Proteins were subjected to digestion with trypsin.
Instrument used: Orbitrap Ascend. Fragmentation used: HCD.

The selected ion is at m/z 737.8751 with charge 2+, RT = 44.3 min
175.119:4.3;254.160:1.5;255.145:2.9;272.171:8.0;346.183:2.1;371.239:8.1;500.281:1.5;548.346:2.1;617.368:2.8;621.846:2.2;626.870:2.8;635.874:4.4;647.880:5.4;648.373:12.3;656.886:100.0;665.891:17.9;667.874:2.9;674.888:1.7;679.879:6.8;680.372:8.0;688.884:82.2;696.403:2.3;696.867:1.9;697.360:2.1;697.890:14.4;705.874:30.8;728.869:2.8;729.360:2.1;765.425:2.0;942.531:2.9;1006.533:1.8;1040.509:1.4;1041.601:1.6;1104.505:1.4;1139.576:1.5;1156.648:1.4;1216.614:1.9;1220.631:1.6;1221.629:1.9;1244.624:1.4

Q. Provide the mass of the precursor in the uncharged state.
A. Take the m/z, subtract 1.00728, multiply what remains by 2, and you get 1473.736 Da.

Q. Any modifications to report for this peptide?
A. Yes. The peptide carries the following: a TMTpro tag on the N-terminus, phosphorylation on S3 and oxidation on M4.

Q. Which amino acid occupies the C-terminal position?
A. R = arginine.

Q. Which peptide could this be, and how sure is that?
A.
1. (tmtpro)-SRS(ph)M(ox)LEVPR (prob. 90%)
2. (tmtpro)-S(ph)RSM(ox)LEVPR (prob. 10%)
The site of the modification is ambiguous.

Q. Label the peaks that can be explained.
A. 175.12 y1+, 254.16 y2-H2O+, 255.15 y2-NH3+, 272.17 y2+, 371.24 y3+, 500.28 y4+, 548.35 b2+, 617.37 b3-H3PO4+, 688.88 parent-H3PO4++, 696.40 y6-CH4SO+, 705.87 parent-CH4SO++, 728.87 parent-H2O++, 729.36 parent-NH3++, 1006.53 b6-H3PO4+, 1040.51 b6-CH4SO+, 1104.51 b6+, 1139.58 b7-CH4SO+

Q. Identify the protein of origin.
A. Pleckstrin homology domain-containing family A member 7 (PLEKHA7, Q6IQ23), residues 554 to 562.